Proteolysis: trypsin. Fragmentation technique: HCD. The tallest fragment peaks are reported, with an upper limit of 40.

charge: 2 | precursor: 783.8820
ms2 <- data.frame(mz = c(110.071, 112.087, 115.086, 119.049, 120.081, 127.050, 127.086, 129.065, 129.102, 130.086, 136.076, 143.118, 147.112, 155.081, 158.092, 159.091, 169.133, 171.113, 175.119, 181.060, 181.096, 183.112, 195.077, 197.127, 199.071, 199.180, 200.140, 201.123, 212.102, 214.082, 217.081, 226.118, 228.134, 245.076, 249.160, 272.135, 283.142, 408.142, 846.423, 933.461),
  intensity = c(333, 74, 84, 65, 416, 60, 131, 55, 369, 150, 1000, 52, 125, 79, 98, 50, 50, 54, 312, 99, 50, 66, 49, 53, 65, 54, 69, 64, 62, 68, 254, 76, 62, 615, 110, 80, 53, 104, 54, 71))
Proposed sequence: DEYILSC(pam)GVGGLNR
Match confidence: less likely
Precursor neutral mass: 1565.749 Da
Annotated peaks:
| m/z | ion |
|---|---|
| 136.076 | immonium Y |
| 245.076 | b2 |
| 175.119 | y1 |
| 217.081 | a2 |
| 408.142 | b3 |
| 158.092 | y1-NH3 |
| 272.135 | y2-NH3 |
| 112.087 | immonium R-NH3 |
| 933.461 | y9 |
| 200.140 | internal LN-CO |
| 183.112 | internal LS-H2O |
| 201.123 | internal LS |
| 228.134 | internal LN |
| 171.113 | internal GL |
| 846.423 | y8 |
| 143.118 | internal GL-CO |